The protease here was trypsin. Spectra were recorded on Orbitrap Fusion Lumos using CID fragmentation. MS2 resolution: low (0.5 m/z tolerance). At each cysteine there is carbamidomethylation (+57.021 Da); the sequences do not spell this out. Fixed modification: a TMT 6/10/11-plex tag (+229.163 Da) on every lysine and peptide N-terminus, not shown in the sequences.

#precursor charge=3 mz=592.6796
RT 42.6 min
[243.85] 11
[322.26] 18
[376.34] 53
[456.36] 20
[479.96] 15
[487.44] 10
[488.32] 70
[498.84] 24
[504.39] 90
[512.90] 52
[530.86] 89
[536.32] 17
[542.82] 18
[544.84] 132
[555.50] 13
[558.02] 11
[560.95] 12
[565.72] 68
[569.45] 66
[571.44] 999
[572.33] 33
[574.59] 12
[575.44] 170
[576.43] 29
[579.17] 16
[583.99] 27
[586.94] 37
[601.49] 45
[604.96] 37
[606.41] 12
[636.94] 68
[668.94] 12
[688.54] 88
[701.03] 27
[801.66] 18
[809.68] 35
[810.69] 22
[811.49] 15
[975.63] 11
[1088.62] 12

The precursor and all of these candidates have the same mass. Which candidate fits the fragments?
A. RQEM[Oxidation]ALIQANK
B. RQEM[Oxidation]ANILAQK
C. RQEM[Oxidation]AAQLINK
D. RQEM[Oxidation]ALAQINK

The peptide is RQEM[Oxidation]ANILAQK (B). Per candidate, the matched b and y ions number 5 for A, 13 for B, 5 for C and 5 for D.

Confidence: almost certain
Peak assignments:
y1	376.34
b6 2+	488.32
y2	504.39
b7 2+	544.84
y3	575.44
y3 isotope	576.43
precursor-H2O 3+	586.94
b8 2+	601.49
b9 2+	636.94
y4	688.54
b10 2+	701.03
b7	1088.62